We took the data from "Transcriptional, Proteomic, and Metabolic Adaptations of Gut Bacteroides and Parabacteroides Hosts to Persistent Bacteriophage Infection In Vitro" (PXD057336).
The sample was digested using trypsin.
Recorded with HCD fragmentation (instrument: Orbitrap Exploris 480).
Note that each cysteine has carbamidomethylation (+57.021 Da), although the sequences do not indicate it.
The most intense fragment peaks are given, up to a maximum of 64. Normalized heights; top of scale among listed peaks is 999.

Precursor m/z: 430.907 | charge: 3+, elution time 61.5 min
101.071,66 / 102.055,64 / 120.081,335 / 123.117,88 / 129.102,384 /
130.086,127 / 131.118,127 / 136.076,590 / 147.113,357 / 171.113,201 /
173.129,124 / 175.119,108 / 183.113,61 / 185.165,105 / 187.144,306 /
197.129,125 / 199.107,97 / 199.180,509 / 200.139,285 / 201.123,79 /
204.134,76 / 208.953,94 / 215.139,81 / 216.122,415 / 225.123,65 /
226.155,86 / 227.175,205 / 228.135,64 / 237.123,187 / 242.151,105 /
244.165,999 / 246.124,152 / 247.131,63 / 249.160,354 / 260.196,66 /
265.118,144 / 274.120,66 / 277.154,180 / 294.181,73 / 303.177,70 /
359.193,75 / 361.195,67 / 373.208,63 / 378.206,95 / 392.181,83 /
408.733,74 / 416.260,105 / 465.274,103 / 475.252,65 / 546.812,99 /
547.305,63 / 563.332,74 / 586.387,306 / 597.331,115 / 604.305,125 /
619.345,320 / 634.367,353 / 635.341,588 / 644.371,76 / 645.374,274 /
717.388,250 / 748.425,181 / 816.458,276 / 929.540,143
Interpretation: PTYLVLDREGK - 99%
PTMs: none; Cleavages seen: 8 of 10; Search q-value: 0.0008; Measured neutral mass: 1289.699 Da; Cleavage: one end was not made by the enzyme; Order taken from the database: D7-E9
Interpreted peaks: 102.055 (imm E), 129.102 (y_1-H2O), 130.086 (y_1-NH3), 136.076 (imm Y), 147.113 (y_1), 171.113 (a_2), 199.107 (b_2), 204.134 (y_2), 359.193 (y_6²⁺), 408.733 (y_7²⁺), 465.274 (y_8²⁺), 475.252 (b_4), 597.331 (y_10²⁺), 604.305 (y_5), 717.388 (y_6), 816.458 (y_7), 929.540 (y_8)